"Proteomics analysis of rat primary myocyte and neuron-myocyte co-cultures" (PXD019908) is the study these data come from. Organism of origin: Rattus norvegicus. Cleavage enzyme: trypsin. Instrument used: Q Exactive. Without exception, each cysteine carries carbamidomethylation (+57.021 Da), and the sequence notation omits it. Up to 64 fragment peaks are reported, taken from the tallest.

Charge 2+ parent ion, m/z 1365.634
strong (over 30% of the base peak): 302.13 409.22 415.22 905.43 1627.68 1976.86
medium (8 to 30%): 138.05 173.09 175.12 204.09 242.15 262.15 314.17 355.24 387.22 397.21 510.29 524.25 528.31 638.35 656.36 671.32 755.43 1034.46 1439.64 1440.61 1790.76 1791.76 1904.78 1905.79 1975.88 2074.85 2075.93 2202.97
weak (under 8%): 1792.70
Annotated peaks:
y1 +R 175.12
y2 +S 262.15
y3 +F 409.22
y4 +D 524.25
y5 +F 671.32
y7 +PH 905.43
y8 +E 1034.46
y12 1439.64
y14 +GM 1627.68
y15 +Y 1790.76
y16 +N 1904.78
y19 +QVA 2202.97
b2 +TA 173.09
b3 +E 302.13
b4 +L 415.22
b5 +L 528.31
b6 +Q 656.36
b7 +V 755.43
b4-H2O 397.21
b5-H2O 510.29
b6-H2O 638.35
a4 387.22
LQ internal 242.15
AEL internal 314.17
LLQ internal 355.24
y15 iso1 1791.76
y16 iso1 1905.79
Candidate: TAELLQVANYGMGGQYEPHFDFSR (confidence 99%)
Mods: none
Theoretical neutral mass: 2729.2544 Da
Order not shown by the fragments: T1-A2, G11-M12, G13-Y16, P18-H19